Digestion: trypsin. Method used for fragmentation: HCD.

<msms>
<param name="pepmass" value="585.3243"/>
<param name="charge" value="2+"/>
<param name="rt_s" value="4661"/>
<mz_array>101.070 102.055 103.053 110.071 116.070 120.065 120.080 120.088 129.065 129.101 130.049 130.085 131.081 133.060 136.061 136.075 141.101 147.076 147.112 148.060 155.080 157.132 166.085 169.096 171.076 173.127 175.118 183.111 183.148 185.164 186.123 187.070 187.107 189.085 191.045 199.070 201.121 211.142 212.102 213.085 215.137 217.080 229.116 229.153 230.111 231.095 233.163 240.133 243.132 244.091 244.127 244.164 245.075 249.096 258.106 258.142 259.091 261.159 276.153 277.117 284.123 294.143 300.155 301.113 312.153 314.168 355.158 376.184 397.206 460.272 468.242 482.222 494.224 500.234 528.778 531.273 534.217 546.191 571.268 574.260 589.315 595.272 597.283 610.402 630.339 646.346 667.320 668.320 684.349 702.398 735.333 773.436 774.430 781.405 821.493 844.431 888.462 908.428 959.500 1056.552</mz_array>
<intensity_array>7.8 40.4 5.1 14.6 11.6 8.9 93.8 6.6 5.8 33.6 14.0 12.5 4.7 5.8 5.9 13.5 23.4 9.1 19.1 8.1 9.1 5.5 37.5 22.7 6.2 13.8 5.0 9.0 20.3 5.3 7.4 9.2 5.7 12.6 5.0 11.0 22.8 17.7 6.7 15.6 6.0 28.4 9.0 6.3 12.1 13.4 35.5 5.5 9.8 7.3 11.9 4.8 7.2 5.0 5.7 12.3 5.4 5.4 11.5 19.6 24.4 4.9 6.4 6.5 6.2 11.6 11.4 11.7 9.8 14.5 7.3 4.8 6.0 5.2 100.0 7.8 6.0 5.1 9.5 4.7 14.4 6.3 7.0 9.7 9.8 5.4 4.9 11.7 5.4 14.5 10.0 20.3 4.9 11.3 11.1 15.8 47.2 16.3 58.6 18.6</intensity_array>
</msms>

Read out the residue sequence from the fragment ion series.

Precursor: m/z 585.3243; charge: 2+; neutral mass: 1168.634 Da.

y-ion series, C-terminus onward, starting at 19.018 (water plus a proton):
y1 147.112: +128.094 = K
y2 276.153: +129.041 = possibly E
y4 460.272: +184.119 = a gap that could be A + L/I
y5 589.315: +129.043 = E
y6 702.398: +113.083 = L/I
y7 773.436: +71.038 = A
y8 888.462: +115.026 = D
y9 959.500: +71.038 = A
y10 1056.552: +97.052 = P
Last y ion to whole peptide (MH+): 113.09 = L/I

Beginning at a proton (1.007), read the b ions from the N-terminus:
b2 211.142: +210.135 = a gap that could be L/I + P
b? 397.206: +186.064 = a gap that could be W, or A + D, or E + G
b? 468.242: +71.036 = A
b? 781.405: +313.163 = an open gap
Last b ion to MH+ minus water: 370.23 = an open gap

b 781.405 plus y 460.272 differs from the neutral mass plus two protons by 71.03 = A
b 781.405 plus y 276.153 differs from the neutral mass plus two protons by 113.09 = L/I

Together the steps give LPADALEAL{129.041}K, with each open stretch written as its mass. Each L may be isoleucine.

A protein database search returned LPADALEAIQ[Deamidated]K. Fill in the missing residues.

129.041 = Q[Deamidated] (calculated 129.043)
Peptide mass: 1168.634 Da (calculated).

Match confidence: 0.99
Peak labels: y1 = 147.112, y2 = 276.153, y4 = 460.272, y5 = 589.315, y6 = 702.398, y7 = 773.436, y8 = 888.462, y9 = 959.500, y10 = 1056.552, y10++ = 528.778, b2 = 211.142, b4 = 397.206, b5 = 468.242, b8 = 781.405, y1-H2O = 129.101, y1-NH3 = 130.085, y2-H2O = 258.142, a2 = 183.148, internal-ADA = 258.106, internal-PAD = 284.123, internal-DAL = 300.155, internal-ALE = 314.168, internal-PADA = 355.158, internal-PADALE = 597.283, imm E = 102.055